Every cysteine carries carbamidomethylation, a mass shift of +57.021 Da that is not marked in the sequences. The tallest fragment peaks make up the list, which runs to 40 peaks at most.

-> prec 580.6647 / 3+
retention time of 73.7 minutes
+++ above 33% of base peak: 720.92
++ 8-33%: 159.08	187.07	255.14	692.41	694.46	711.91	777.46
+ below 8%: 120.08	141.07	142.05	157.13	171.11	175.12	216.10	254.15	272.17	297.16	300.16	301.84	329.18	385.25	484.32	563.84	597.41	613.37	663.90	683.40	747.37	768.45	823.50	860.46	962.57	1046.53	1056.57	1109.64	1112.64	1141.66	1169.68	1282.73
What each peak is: {"720.92": "y13^2+", "159.08": "a2", "777.46": "y14^2+", "692.41": "y12^2+", "187.07": "b2", "694.46": "y6", "711.91": "y13-18^2+", "272.17": "y2", "613.37": "y10^2+", "484.32": "y4", "563.84": "y9^2+", "663.90": "y11^2+", "823.50": "y7", "175.12": "y1", "1109.64": "y9-17", "385.25": "y3", "597.41": "y5", "171.11": "int. LG", "300.16": "b3", "329.18": "int. LGGT", "120.08": "immonium F", "768.45": "y14-18^2+", "962.57": "y8-17", "683.40": "y12-18^2+", "216.10": "int. GGT", "1046.53": "b10"}
Proposed peptide: N(deam)ALGGTVFREPIVIPR
Certainty: confident
Other candidates: none close
PTMs: deamidation on N1
Formula: C79H130N22O22
Calculated monoisotopic mass: 1738.9730 Da
Mass error: -0.4 ppm
Bond coverage: 13 of 15
Observed mass: 1738.972 Da
Residues the ladder does not order: N1-A2, F8-R9

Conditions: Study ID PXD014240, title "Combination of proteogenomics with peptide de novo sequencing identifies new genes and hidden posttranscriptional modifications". This one is from Sordaria macrospora. The peptides come from proteins digested with trypsin.